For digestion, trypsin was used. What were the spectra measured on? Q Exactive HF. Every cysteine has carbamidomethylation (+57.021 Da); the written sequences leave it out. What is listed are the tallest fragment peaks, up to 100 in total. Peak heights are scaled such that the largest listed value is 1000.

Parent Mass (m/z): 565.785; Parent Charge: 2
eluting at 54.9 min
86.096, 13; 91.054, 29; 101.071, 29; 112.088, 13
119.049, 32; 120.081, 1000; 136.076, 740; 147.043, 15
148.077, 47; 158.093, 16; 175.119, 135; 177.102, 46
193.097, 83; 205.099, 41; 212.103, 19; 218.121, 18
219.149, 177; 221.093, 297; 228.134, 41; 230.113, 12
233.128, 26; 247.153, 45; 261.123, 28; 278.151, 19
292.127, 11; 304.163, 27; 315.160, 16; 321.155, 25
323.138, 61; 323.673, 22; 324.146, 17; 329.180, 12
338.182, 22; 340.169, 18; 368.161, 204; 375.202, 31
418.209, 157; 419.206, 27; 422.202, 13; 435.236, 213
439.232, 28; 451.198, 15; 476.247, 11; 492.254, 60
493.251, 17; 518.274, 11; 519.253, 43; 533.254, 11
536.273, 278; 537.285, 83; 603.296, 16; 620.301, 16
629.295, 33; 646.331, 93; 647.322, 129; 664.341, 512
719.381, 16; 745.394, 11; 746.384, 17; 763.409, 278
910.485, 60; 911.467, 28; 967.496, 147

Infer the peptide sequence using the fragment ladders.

In neutral form, the 2+ precursor at m/z 565.785 has a mass of 1129.555 Da.

y series, read from the C-terminus, starting from water plus a proton (19.018):
y1 175.119: +156.101 = R
y2 338.182: +163.063 = Y
y3 435.236: +97.054 = P
y5 664.341: +229.105 = a gap, perhaps Q + T
y6 763.409: +99.068 = V
y7 910.485: +147.076 = F
y8 967.496: +57.011 = G
The gap from the last y ion to the whole peptide (MH+) is 163.07, which corresponds to Y

b ladder as read from the N-terminus, with a proton (1.007) as the base:
b2 221.093: +220.086 = a gap, perhaps G + Y
b3 368.161: +147.068 = F

From these steps alone: YGFV[229.105]PYR.

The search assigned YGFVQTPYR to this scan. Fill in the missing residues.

- QT: calculated 229.106, observed 229.105
The whole peptide comes to 1129.556 Da, against 1129.555 measured.

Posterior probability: 99%
Fragment ions:
101.071: imm. Q
112.088: imm. R-NH3
120.081: imm. F
136.076: imm. Y
158.093: y1-NH3
175.119: y1
177.102: internal-GF-CO
193.097: a2
205.099: internal-GF
212.103: internal-QT-H2O
221.093: b2
228.134: internal-VQ
230.113: internal-QT
233.128: internal-PY-CO
261.123: internal-PY
304.163: internal-GFV
321.155: y2-NH3
323.673: y5-H2O(2+)
329.180: internal-VQT
338.182: y2
340.169: a3
368.161: b3
375.202: internal-FVQ
418.209: y3-NH3
435.236: y3
518.274: y4-H2O
519.253: y4-NH3
646.331: y5-H2O
647.322: y5-NH3
664.341: y5
745.394: y6-H2O
746.384: y6-NH3
763.409: y6
910.485: y7
967.496: y8